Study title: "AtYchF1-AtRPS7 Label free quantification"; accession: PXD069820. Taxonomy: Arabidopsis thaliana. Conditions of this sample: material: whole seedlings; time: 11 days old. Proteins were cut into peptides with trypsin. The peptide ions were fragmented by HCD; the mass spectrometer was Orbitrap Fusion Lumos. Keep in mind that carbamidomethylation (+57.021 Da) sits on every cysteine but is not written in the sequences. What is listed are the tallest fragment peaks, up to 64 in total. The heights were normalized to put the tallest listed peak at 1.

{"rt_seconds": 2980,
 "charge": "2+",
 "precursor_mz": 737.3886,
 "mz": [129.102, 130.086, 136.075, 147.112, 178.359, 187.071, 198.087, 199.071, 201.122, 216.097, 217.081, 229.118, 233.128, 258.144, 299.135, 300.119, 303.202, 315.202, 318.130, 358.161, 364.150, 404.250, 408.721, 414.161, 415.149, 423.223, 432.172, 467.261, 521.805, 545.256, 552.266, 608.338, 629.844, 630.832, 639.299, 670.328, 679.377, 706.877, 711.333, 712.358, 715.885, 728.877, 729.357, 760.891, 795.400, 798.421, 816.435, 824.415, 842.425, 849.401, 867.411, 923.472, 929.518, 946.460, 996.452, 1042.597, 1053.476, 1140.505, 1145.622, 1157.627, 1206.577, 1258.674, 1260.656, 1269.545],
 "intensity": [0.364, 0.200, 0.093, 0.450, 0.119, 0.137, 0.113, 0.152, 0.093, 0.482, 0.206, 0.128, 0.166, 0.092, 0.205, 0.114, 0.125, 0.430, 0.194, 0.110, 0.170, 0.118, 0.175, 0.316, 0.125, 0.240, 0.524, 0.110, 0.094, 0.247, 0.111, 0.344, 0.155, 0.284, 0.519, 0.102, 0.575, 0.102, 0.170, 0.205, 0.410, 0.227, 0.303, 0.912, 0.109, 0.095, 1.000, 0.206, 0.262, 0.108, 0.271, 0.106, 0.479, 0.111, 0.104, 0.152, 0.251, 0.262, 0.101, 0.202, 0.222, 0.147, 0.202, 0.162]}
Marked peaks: 147.112 = y1, 303.202 = y3, 404.250 = y4, 608.338 = y6, 679.377 = y7, 816.435 = y8, 408.721 = y8(2+), 929.518 = y9, 1042.597 = y10, 521.805 = y10(2+), 1157.627 = y11, 1258.674 = y12, 629.844 = y12(2+), 216.097 = b2, 432.172 = b4, 545.256 = b5, 795.400 = b7, 129.102 = y1-H2O, 130.086 = y1-NH3, 798.421 = y8-H2O, 198.087 = b2-H2O, 299.135 = b3-H2O, 414.161 = b4-H2O, 728.877 = prec-NH3(2+), 199.071 = int TD-H2O, 201.122 = int DL-CO, 217.081 = int TD, 229.118 = int DL, 258.144 = int TGV, 300.119 = int TTD-H2O, 318.130 = int TTD
Possible peptides:
1. (+43.01)-ATTDLLHAGFTGVK: 0.75